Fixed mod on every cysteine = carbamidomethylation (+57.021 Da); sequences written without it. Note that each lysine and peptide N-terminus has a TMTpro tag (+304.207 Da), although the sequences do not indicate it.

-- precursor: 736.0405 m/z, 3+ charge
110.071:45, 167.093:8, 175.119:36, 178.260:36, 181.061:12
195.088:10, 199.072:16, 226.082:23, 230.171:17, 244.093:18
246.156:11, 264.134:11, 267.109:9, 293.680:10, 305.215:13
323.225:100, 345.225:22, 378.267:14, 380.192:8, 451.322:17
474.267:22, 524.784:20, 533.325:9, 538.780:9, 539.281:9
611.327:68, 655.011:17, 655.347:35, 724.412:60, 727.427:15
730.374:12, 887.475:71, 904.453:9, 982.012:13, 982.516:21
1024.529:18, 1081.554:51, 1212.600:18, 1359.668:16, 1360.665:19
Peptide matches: {"ENPTTFMGHYLHEVAR": "99%"}
Precursor error: +1.6 ppm; Explained intensity: 53%; Bonds covered: 11 of 15; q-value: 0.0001; Observed mass: 2205.100 Da; Residues the ladder does not order: E1-T5
Fragment ions:
110.071:45 [H immonium], 167.093:8 [int. GH-CO], 175.119:36 [y1], 178.260:36 [?], 181.061:12 [?]
195.088:10 [int. GH], 199.072:16 [?], 226.082:23 [?], 230.171:17 [?], 244.093:18 [?]
246.156:11 [y2], 264.134:11 [?], 267.109:9 [int. HE], 293.680:10 [?], 305.215:13 [intact tag]
323.225:100 [?], 345.225:22 [y3], 378.267:14 [?], 380.192:8 [int. LHE], 451.322:17 [?]
474.267:22 [y4], 524.784:20 [?], 533.325:9 [?], 538.780:9 [?], 539.281:9 [?]
611.327:68 [y5], 655.011:17 [?], 655.347:35 [?], 724.412:60 [y6], 727.427:15 [?]
730.374:12 [?], 887.475:71 [y7], 904.453:9 [?], 982.012:13 [?], 982.516:21 [?]
1024.529:18 [y8], 1081.554:51 [y9], 1212.600:18 [y10], 1359.668:16 [y11], 1360.665:19 [y11 isotope]

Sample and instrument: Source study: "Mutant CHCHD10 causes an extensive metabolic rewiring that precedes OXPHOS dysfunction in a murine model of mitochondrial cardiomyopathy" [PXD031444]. Organism(s): Mus musculus. Conditions of this sample: material: heart. The peptides result from digestion with trypsin. Recorded with HCD fragmentation (instrument: Orbitrap Fusion Lumos).